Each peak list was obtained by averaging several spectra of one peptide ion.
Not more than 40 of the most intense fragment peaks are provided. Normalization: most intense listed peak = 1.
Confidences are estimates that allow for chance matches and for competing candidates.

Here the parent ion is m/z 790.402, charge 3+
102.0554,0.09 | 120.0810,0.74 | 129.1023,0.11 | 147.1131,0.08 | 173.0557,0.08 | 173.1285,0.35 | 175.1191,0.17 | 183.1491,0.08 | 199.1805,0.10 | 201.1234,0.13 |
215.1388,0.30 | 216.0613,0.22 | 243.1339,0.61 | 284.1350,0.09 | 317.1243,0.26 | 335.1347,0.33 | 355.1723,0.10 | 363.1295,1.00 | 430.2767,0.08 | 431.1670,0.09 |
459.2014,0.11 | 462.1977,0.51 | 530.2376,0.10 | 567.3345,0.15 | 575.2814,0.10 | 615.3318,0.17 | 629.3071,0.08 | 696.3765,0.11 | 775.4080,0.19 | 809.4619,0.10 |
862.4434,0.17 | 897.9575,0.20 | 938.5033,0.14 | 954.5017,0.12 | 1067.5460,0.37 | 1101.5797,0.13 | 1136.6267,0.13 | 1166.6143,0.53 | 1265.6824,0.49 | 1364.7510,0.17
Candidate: (+43.01)-DGFVIAGGGGMVVVEELEHALAR [99%]
PTMs: carbamylation on the N-terminus | Molecular formula: C103H165N29O33S | Monoisotopic mass: 2368.1845 Da | Bond coverage: 15 of 22 | Organism: Escherichia coli
Fragment annotation:
* 175.1191 = y1 +R
* 430.2767 = y4 +ALA
* 567.3345 = y5 +H
* 696.3765 = y6 +E
* 809.4619 = y7 +L
* 938.5033 = y8 +E
* 1067.5460 = y9 +E
* 1166.6143 = y10 +V
* 1265.6824 = y11 +V
* 1364.7510 = y12 +V
* 862.4434 = y17++
* 897.9575 = y18++ +A
* 954.5017 = y19++ +I
* 216.0613 = b2 +(+43.01)-DG
* 363.1295 = b3 +F
* 462.1977 = b4 +V
* 575.2814 = b5 +I
* 335.1347 = a3
* 215.1388 = internal EL-CO
* 243.1339 = internal EL
* 102.0554 = immonium E
* 120.0810 = immonium F

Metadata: This sample is of Escherichia coli origin. Acquired with HCD fragmentation.